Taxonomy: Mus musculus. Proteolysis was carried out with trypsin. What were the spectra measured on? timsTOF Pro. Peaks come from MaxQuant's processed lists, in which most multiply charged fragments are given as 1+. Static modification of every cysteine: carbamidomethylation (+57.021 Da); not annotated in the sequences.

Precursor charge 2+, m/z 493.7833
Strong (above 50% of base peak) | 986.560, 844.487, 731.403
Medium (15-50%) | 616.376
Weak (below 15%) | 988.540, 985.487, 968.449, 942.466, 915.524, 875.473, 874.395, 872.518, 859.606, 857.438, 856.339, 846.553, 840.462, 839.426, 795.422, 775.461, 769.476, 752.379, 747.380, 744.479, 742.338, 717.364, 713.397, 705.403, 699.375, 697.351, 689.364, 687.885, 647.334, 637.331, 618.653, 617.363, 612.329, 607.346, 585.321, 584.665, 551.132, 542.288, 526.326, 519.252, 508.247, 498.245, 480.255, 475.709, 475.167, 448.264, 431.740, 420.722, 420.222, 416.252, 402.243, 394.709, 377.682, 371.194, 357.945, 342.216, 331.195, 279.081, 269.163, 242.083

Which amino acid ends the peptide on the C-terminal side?
Arginine [R].

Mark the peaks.
402.243 -> y3 +NLR; 616.376 -> y4 +K(+86.04); 731.403 -> y5 +D; 844.487 -> y6 +L; 915.524 -> y7 +A; 371.194 -> b4; 585.321 -> b5 +K(+86.04); 713.397 -> y5-H2O; 795.422 -> b7-NH3; 986.560 -> p

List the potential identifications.
AALDK(+86.04)NLR
How sure: highly likely

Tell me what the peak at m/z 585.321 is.
For m/z 585.321, the assignment is b5: the first 5 residues (AALDK), charge 1+.

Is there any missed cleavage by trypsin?
None were missed.

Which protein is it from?
Phosphatidate cytidylyltransferase, mitochondrial (Tamm41, Q3TUH1), residues 151 to 158.

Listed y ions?
y3, y4, y5, y6 and y7.